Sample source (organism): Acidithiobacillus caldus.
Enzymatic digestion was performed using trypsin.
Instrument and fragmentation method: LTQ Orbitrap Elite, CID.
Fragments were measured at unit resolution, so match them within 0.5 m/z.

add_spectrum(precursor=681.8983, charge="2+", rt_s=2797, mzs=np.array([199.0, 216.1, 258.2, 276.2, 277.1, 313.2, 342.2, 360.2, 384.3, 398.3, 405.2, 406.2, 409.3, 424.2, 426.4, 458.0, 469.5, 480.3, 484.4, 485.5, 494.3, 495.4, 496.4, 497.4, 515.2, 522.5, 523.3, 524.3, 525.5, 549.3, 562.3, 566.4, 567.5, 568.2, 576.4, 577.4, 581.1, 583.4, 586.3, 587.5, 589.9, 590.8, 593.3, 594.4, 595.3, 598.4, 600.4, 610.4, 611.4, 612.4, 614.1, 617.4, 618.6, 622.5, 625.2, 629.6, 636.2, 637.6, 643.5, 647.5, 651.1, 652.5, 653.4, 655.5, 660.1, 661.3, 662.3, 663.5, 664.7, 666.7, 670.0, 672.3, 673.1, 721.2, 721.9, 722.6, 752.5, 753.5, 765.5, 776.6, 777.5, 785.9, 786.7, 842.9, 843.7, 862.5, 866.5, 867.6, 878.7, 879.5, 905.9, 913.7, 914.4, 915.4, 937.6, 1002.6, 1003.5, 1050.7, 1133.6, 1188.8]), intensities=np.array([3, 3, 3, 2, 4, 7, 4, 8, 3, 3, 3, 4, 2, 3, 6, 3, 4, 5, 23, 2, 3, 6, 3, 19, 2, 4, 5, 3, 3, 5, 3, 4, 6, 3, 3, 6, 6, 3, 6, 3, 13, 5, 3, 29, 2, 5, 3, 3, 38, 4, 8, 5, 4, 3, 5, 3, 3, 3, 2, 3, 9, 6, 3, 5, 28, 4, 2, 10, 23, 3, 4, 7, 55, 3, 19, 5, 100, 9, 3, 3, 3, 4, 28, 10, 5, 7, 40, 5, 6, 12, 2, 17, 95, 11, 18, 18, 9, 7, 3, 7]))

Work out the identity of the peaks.
484.4  y4
598.4  y5 +N
655.5  y6 +G
752.5  y7 +P
866.5  y8 +N
937.6  y9 +A
1050.7  y10 +L
589.9  y11++ +Q
313.2  b3 +LAQ
426.4  b4 +L
497.4  b5 +A
611.4  b6 +N
765.5  b8 +PG
879.5  b9 +N
1188.8  b12 +PLV
409.3  b4-NH3
480.3  b5-NH3
594.4  b6-NH3
862.5  b9-NH3
398.3  a4
583.4  a6
673.1  p-H2O++
485.5  y4 M+1
595.3  b6-NH3 M+1
612.4  b6 M+1
753.5  y7 M+1
867.6  y8 M+1

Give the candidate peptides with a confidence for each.
#1 LAQLANPGNPLVR (very strong, 99%)